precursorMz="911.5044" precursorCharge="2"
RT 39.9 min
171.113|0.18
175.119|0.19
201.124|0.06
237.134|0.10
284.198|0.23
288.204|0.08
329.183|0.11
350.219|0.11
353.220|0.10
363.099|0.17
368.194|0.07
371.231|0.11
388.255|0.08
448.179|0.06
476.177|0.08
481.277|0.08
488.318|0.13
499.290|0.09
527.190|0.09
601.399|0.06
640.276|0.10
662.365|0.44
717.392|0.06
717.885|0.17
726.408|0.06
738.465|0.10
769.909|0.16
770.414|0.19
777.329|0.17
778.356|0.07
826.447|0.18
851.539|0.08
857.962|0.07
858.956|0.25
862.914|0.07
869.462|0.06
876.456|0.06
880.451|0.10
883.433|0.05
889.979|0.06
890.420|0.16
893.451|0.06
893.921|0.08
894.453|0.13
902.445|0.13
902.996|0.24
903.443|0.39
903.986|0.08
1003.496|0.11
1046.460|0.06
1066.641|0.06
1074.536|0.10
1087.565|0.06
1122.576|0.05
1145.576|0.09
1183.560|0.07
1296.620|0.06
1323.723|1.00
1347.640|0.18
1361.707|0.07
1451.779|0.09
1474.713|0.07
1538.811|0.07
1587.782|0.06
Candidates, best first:
  AVLSQPC(cam)NTLHLTVLR 99%
Mass error: +0.6 ppm
Intensity explained: 52%
Bond coverage: 11 of 15
Measured neutral mass: 1820.994 Da
Ions assigned: 175.119 = y1 | 288.204 = y2 | 488.318 = y4 | 601.399 = y5 | 738.465 = y6 | 851.539 = y7 | 1066.641 = y9 | 1323.723 = y11 | 662.365 = y11^2 | 1451.779 = y12 | 1538.811 = y13 | 769.909 = y13^2 | 826.447 = y14^2 | 171.113 = b2 | 284.198 = b3 | 371.231 = b4 | 499.290 = b5 | 717.392 = y12-H2O^2 | 717.885 = y12-NH3^2 | 353.220 = b4-H2O | 481.277 = b5-H2O | 902.996 = prec-NH3^2 | 201.124 = LS internal | 329.183 = LSQ internal | 770.414 = y13^2 M+1

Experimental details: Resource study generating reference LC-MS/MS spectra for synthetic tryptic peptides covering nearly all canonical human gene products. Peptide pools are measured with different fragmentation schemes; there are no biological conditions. Sample conditions: run type: standard. Fragmentation by HCD. No biological sample was used; the peptides were synthesised.